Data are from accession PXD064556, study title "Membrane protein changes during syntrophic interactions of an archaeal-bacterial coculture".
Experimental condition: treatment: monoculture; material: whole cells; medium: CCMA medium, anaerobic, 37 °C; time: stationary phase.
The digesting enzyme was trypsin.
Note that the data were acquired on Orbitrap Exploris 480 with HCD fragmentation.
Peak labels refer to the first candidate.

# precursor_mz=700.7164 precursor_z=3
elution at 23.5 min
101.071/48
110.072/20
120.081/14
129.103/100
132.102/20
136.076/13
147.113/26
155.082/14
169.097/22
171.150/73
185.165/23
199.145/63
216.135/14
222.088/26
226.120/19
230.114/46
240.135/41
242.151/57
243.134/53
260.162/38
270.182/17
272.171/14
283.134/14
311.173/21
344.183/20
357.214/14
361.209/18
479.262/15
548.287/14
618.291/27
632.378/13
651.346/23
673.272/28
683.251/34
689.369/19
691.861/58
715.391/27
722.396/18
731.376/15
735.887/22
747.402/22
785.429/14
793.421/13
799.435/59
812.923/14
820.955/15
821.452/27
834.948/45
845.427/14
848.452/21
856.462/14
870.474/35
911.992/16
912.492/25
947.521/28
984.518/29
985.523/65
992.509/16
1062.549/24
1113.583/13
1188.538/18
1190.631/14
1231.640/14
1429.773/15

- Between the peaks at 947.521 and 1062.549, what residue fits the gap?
  The gap is 115.028, which matches aspartate (D), residue mass 115.027.

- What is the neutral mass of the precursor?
  Mass (neutral) 2099.127 Da, computed as (m/z − 1.00728) × 3.

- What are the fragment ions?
  y1 +L 132.102, y2 +Q 260.162, y3 +T 361.209, b2 +VV 199.145, b3 +A 270.182, b4 +S 357.214, b6 +KF 632.378, b7 +D 747.402, b8 +T 848.452, b9 +V 947.521, b10 +D 1062.549, b14 1429.773, b14^2 715.391, b16^2 +PA 799.435, b17^2 +A 834.948, b18^2 +A 870.474, y2-H2O 242.151, y2-NH3 243.134, y3-NH3 344.183, b19-H2O^2 911.992, a2 171.150, internal-PAA 240.135, internal-AAPA 311.173, internal-PAAPAA 479.262, imm. Q 101.071, imm. F 120.081, b19-H2O^2+i 912.492

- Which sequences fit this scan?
  VVASKFDTVDKPAAPAAATQL
Conf.: very strong

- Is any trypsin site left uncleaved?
  n = 1; after K5.